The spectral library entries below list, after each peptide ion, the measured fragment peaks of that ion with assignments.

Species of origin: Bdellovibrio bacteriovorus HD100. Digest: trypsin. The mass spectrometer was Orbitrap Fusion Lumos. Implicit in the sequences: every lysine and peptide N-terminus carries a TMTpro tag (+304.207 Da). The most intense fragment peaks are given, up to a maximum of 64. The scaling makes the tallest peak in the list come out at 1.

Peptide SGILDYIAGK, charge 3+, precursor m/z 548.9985
    136.075:0.37 immonium Y
    205.767:0.02
    214.868:0.02
    226.810:0.07
    226.826:0.33
    228.979:0.02
    229.117:0.08 int(LD)
    230.169:0.03
    233.181:0.02
    251.102:0.04
    305.213:0.04 whole tag
    338.222:0.03 y4-NH3^2
    350.465:0.02
    388.289:0.03
    392.247:0.02 b1
    436.255:0.12
    449.267:0.09 b2
    451.319:0.13 y1
    508.340:0.53 y2
    534.356:0.07 a3
    562.351:0.35 b3
    579.377:0.50 y3
    675.434:0.09 b4
    692.460:0.06 y4
    707.416:0.02
    745.541:0.03
    789.461:0.02
    790.460:1.00 b5
    913.435:0.02
    925.528:0.05 a6
    953.523:0.29 b6
    1040.792:0.02
    1155.656:0.03
    1557.762:0.02
P(correct): 0.99

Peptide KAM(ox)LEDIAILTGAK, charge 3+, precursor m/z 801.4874
    215.710:0.09
    226.816:1.00
    226.832:0.29
    239.380:0.10
    305.214:0.16 whole tag
    323.224:0.12
    343.301:0.12
    388.286:0.09
    418.641:0.09
    434.256:0.11
    451.319:0.45 y1
    478.298:0.12 b3^2
    494.488:0.09
    504.816:0.09
    522.358:0.20 y2
    579.378:0.48 y3
    599.360:0.15 b5^2
    624.875:0.56
    654.341:0.21
    656.872:0.96 b6^2
    680.424:0.82 y4
    689.451:0.18
    691.415:0.13
    713.415:0.30 b7^2
    713.915:0.44 b7^2 isotope
    716.936:0.65
    748.934:0.94 b8^2
    766.477:0.31
    780.486:0.21
    793.507:0.53 y5
    805.474:0.41 b9^2
    819.459:0.13
    906.591:0.20 y6
    977.632:0.12 y7
    1090.708:0.12 y8
    1092.661:0.12
    1121.638:0.18
    1176.295:0.10
    1253.219:0.12
    2280.497:0.11
    2342.108:0.11
P(correct): 0.99

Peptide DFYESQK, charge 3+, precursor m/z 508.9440
    136.075:0.53 immonium Y
    216.098:0.04 int(SQ)
    219.112:0.02
    226.164:0.04 y1^2
    226.817:0.29
    226.833:0.08
    230.170:0.06
    233.180:0.02
    281.187:0.11
    281.680:0.06 y2-NH3^2
    293.113:0.05 int(YE)
    301.677:0.06
    305.213:0.12 whole tag
    307.185:0.02
    309.119:0.02
    316.169:0.02
    316.191:0.03
    322.240:0.02
    325.196:0.03 y3-NH3^2
    386.544:0.02
    388.287:0.08
    400.562:0.02
    402.229:0.04
    402.565:0.05
    405.279:0.02
    420.241:0.55 b1
    434.257:0.03
    450.317:0.05
    451.319:0.82 y1
    522.356:0.04
    539.314:0.19 a2
    548.373:0.03
    562.350:0.25 y2-NH3
    566.306:0.05
    567.308:1.00 b2
    579.378:0.16 y2
    585.405:0.03
    613.363:0.02
    648.375:0.02
    649.377:0.03 y3-NH3
    666.409:0.23 y3
    702.378:0.22 a3
    729.365:0.02
    730.372:0.47 b3
    745.355:0.04
    760.420:0.03
    777.437:0.03 y4-H2O
    795.455:0.03 y4
    831.419:0.04 a4
    859.413:0.19 b4
    928.435:0.03 b5-H2O
    1155.925:0.02
    1228.591:0.02
P(correct): 0.99

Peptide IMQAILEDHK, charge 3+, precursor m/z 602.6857
    212.634:0.05
    226.810:0.21
    226.826:1.00
    230.082:0.05
    230.169:0.06
    246.851:0.05
    254.551:0.06
    305.213:0.12 whole tag
    324.402:0.06
    339.202:0.06
    352.205:0.06 y3^2
    362.856:0.05
    407.722:0.06 y4-H2O^2
    418.297:0.21 b1
    431.261:0.06
    451.319:0.30 y1
    489.335:0.06
    538.349:0.07
    549.340:0.06 b2
    565.364:0.06
    588.376:0.13 y2
    634.368:0.08
    645.426:0.07
    647.366:0.21
    659.349:0.06
    677.395:0.14 b3
    689.432:0.09
    703.405:0.06 y3
    713.396:0.06
    718.439:0.08
    745.509:0.08
    746.436:0.22
    747.458:0.07
    748.433:0.29 b4
    774.469:0.10
    803.525:0.05
    815.951:0.06
    818.498:0.10
    832.444:0.06 y4
    861.518:0.10 b5
    945.528:0.08 y5
    1470.214:0.06
P(correct): 0.99